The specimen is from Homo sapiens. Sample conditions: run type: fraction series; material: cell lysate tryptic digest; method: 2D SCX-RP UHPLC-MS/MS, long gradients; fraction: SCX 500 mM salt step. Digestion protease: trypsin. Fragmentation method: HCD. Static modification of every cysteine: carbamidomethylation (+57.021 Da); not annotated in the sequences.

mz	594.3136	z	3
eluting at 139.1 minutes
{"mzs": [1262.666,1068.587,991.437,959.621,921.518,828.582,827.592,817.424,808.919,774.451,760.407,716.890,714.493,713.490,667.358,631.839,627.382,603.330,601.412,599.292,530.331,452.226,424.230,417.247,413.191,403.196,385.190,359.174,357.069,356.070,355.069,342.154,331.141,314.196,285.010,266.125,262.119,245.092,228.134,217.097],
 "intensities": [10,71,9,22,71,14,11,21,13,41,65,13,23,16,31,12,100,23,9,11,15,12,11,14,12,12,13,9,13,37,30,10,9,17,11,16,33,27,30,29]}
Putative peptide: FNSVAGHFFFPLLQ[Deamidated]R
Certainty: 0.99
Modifications: deamidation on Q14; Formula: C87H121N21O20; Mass error: +5.2 ppm; Share of listed intensity explained: 69%; Protein's organism: Homo sapiens
Fragment annotation: 417.247 = y3 | 530.331 = y4 | 627.382 = y5 | 314.196 = y5^2+ | 774.451 = y6 | 921.518 = y7 | 1068.587 = y8 | 603.330 = y9^2+ | 1262.666 = y10 | 631.839 = y10^2+ | 667.358 = y11^2+ | 716.890 = y12^2+ | 760.407 = y13^2+ | 817.424 = y14^2+ | 262.119 = b2 | 808.919 = y14-NH3^2+ | 245.092 = b2-NH3 | 331.141 = b3-H2O | 228.134 = int. VAG | 266.125 = int. AGH | 342.154 = int. GHF | 413.191 = int. AGHF